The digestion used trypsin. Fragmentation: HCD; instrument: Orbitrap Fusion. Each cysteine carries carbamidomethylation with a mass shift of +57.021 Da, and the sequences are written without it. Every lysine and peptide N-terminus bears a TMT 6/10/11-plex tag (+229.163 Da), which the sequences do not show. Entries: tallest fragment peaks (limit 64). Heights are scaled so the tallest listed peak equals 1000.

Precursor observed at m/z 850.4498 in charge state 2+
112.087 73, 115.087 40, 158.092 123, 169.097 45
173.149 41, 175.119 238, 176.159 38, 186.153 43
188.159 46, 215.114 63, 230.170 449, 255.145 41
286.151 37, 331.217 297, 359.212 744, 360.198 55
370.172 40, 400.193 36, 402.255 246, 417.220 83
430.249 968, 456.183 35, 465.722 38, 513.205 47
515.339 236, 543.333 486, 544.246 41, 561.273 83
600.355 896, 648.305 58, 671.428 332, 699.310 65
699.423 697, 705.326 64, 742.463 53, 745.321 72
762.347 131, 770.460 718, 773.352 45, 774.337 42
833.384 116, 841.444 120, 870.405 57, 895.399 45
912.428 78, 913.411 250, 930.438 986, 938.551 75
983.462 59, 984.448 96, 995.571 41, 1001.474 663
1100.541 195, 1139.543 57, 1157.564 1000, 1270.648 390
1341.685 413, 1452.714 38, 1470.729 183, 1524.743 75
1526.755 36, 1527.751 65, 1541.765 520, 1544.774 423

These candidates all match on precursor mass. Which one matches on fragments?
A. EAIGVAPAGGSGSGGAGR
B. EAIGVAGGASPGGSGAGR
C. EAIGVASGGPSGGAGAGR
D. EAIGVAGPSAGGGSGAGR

Candidate A, EAIGVAPAGGSGSGGAGR. Tally of matched b and y ions: 23 for A, 16 for B, 15 for C and 16 for D.

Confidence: secure
Labelled peaks: Imm-R-NH3 at 112.087, y1-NH3 at 158.092, int(AP) at 169.097, y1 at 175.119, y2-NH3 at 215.114, intact tag at 230.170, y3-NH3 at 286.151, a1 at 331.217, b1 at 359.212, y4 at 360.198, int(PAGGS) at 370.172, y5-NH3 at 400.193, a2 at 402.255, y5 at 417.220, b2 at 430.249, y12++ at 465.722, a3 at 515.339, b3 at 543.333, y7-NH3 at 544.246, y7 at 561.273, b4 at 600.355, y8 at 648.305, a5 at 671.428, b5 at 699.423, y9 at 705.326, a6 at 742.463, y10-NH3 at 745.321, y10 at 762.347, b6 at 770.460, y11 at 833.384, p-H2O++ at 841.444, y12-H2O at 912.428, y12-NH3 at 913.411, y12 at 930.438, b8 at 938.551, y13-H2O at 983.462, y13-NH3 at 984.448, b9 at 995.571, y13 at 1001.474, y14 at 1100.541, y15-H2O at 1139.543, y15 at 1157.564, y16 at 1270.648, y17 at 1341.685